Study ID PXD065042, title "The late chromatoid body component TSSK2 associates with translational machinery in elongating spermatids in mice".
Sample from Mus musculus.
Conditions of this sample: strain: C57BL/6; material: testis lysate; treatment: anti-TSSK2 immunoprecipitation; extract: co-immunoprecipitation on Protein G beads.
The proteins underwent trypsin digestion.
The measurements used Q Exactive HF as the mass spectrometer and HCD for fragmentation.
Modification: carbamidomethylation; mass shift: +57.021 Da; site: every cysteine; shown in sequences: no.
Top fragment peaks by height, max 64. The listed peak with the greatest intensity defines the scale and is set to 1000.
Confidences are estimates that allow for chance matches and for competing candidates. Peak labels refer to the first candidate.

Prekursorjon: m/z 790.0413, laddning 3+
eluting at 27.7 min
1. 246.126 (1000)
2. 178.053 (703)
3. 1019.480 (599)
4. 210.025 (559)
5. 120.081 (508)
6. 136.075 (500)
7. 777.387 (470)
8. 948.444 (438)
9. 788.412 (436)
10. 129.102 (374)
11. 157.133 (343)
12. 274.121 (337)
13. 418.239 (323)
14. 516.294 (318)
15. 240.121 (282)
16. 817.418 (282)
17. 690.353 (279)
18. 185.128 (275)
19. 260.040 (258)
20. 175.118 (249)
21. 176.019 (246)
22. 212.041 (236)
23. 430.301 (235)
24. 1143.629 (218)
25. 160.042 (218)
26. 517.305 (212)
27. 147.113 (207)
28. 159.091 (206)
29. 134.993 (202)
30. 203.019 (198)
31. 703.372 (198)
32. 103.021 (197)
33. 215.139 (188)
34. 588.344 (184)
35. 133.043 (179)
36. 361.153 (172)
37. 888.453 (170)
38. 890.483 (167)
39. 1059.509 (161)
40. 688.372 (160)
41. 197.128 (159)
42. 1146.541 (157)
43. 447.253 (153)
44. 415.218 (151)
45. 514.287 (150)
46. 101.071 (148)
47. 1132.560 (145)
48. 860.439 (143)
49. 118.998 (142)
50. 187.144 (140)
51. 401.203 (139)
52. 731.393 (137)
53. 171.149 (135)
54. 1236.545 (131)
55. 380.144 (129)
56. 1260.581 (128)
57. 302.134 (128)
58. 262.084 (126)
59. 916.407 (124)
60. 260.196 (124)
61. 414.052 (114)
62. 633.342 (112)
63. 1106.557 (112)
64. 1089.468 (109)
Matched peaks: 101.071 immonium Q; 120.081 immonium F; 129.102 y1-H2O; 133.043 a1; 147.113 y1; 159.091 immonium W; 187.144 y3++; 246.126 a2; 260.196 y2; 274.121 b2; 361.153 b3; 430.301 y4; 731.393 y7; 788.412 y8; 948.444 y9; 1019.480 y10; 1089.468 b9; 1132.560 y11; 1236.545 b10
ID: CISWNKDQGFIACGGEDGLLK - 0.99
Elemental formula: C102H158N28O33S2
Monoisotopic mass: 2367.0988 Da
Precursor error: +1.4 ppm
Bond coverage: 12 of 20
Neutral mass: 2367.102 Da
Likely interfering peptide: LTEAVVTDYLNSGNANDAVSGVR, 3+, precursor 789.06. Ions: 175.118 y1; 215.139 b2; 415.218 b4; 418.239 y4; 514.287 b5; 517.305 y5; 588.344 y6; 703.372 y7; 817.418 y8; 888.453 y9; 1059.509 y11; 1146.541 y12